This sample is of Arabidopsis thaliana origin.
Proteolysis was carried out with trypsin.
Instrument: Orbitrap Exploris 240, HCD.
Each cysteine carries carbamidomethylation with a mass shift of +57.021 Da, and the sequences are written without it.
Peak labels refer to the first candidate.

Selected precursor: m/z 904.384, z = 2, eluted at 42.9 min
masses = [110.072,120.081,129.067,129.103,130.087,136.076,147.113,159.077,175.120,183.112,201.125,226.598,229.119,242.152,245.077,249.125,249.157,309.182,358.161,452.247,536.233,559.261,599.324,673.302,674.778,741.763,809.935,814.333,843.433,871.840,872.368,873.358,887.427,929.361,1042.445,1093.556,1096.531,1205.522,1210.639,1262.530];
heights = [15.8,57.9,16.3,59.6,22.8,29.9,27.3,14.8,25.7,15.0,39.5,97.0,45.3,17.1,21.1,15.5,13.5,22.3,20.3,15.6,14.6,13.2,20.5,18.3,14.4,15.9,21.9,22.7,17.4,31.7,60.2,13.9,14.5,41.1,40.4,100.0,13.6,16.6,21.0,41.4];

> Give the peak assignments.
y_1-H2O+ = 129.103; y_1-NH3+ = 130.087; imm. Y = 136.076; y_1+ = 147.113; a_2+ = 201.125; b_2+ = 229.119; b_3+ = 358.161; y_6+ = 814.333; y_7+ = 929.361; y_8+ = 1042.445; y_10+ = 1262.530

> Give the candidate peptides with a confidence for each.
#1 LDESTGYIDYDQ[Deamidated]MEK (confidence 0.95)

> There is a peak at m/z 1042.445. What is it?
At m/z 1042.445 the ion is y_8+, which denotes the last 8 residues (IDYDQMEK), charge 1+.